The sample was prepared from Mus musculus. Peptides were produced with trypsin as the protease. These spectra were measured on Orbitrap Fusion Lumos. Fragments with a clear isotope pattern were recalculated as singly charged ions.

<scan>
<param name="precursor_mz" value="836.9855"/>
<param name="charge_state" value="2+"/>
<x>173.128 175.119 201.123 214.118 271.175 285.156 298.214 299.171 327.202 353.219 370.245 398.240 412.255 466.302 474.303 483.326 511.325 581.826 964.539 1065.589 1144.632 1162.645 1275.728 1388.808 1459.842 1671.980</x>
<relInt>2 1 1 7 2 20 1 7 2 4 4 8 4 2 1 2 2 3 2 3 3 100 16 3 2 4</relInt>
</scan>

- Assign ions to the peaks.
  y1 +R: 175.119
y4 +SVI: 474.303
y8: 964.539
y9 +T: 1065.589
y10 +P: 1162.645
y10^2: 581.826
y11 +L: 1275.728
y12 +L: 1388.808
y13 +A: 1459.842
b2 +VN: 214.118
b3 +A: 285.156
b4 +L: 398.240
b5 +L: 511.325
y2-17: 271.175
y3-17: 370.245
y10-18: 1144.632
a5: 483.326
int. IS-28: 173.128
int. IS: 201.123
int. ALL: 298.214
int. NAL: 299.171
int. NALL: 412.255

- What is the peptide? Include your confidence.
  1. VNALLPTETFISVIR (prob. 99%)

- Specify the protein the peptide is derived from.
  HEAT repeat-containing protein 1 (Heatr1, G3X9B1), residues 1590 to 1604.

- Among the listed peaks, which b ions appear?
  b2, b3, b4 and b5.

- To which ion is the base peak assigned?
  The ion observed at m/z 1162.645 is y10. It represents the last 10 residues (PTETFISVIR), charge 1+.

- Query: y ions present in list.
  y1, y4, y8, y9, y10, y11, y12 and y13.